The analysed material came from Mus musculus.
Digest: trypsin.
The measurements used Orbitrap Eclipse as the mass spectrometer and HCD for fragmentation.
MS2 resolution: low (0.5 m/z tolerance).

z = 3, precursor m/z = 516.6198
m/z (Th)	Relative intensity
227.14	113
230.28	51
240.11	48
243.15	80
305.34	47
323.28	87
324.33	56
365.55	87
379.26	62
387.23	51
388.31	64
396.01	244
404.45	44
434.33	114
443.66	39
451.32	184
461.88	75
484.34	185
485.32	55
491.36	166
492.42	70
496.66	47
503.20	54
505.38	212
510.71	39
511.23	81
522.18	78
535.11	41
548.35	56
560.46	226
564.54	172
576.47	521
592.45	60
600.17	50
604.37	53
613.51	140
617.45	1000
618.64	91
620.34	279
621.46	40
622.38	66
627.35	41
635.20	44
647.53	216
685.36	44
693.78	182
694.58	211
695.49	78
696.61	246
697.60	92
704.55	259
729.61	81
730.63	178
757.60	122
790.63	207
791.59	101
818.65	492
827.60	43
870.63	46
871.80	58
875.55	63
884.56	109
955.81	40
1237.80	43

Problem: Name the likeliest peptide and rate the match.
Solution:
- (+304.21)-EAAAGNIGGQTVR, very strong

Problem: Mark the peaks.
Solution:
* 560.46 = y5
* 617.45 = y6
* 730.63 = y7
* 451.32 = y9^2
* 434.33 = b1
* 505.38 = b2
* 576.47 = b3
* 647.53 = b4
* 704.55 = b5
* 818.65 = b6
* 827.60 = y8-NH3
* 884.56 = y9-NH3
* 618.64 = y6 isotope